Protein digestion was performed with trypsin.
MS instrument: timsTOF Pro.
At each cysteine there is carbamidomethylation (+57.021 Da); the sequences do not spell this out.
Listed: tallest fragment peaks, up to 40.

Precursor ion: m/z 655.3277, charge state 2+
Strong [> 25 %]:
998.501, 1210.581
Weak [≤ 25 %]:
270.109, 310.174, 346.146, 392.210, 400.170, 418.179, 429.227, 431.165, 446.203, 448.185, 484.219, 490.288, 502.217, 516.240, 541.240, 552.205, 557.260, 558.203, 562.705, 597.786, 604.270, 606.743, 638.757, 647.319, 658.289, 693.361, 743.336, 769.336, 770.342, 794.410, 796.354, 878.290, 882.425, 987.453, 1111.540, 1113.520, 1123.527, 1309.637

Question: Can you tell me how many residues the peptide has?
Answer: It contains 13 residues.

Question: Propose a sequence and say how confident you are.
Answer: VPDGFTAVMSASK
Probability correct: 99%

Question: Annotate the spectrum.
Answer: 1210.581 [y12], 998.501 [y10], 1309.637 [precursor], 794.410 [y8], 693.361 [y7], 1113.520 [y11], 392.210 [y4], 557.260 [y11^2], 270.109 [internal PDG], 516.240 [b5], 987.453 [b10-H2O]

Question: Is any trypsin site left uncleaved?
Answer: Count: 0.